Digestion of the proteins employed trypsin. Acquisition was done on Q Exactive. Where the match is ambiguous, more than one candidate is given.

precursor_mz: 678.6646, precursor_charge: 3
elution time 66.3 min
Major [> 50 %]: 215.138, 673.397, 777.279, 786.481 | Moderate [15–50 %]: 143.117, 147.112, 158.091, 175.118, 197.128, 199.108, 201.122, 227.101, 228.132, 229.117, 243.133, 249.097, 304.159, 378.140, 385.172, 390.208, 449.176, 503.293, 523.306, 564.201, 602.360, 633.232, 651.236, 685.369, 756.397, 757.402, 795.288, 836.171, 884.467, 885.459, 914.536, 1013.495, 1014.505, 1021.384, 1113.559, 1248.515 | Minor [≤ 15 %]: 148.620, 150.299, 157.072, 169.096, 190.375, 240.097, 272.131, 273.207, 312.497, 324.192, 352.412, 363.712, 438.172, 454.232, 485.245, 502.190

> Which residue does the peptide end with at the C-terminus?
Arginine, written R.

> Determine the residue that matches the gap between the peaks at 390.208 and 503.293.
That is a gap of 113.085, so it matches leucine or isoleucine (L/I) (residue mass 113.084).

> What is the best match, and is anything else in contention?
(pyro)-QHEADSGSPEVQIAVLTNR
Confidence: 99%

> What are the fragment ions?
158.091 = y1-NH3, 175.118 = y1, 197.128 = internal LT-H2O, 199.108 = internal PE-CO, 201.122 = internal EV-CO, 215.138 = internal LT, 227.101 = internal PE, 228.132 = internal VQ, 229.117 = internal EV, 249.097 = b2, 378.140 = b3, 390.208 = y3, 449.176 = b4, 454.232 = internal PEVQ, 502.190 = b10-H2O 2+, 503.293 = y4, 564.201 = b5, 602.360 = y5, 651.236 = b6, 673.397 = y6, 777.279 = b8-H2O, 786.481 = y7, 795.288 = b8, 914.536 = y8, 1021.384 = b10, 1248.515 = b12

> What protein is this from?
Small ribosomal subunit protein uS15 (rpsO, A0A0K2GIR7), residues 17 to 35.

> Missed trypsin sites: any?
None.

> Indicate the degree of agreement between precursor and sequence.
Theory gives m/z 678.6677; the error is then -4.6 ppm.

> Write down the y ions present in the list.
y1, y3, y4, y5, y6, y7 and y8.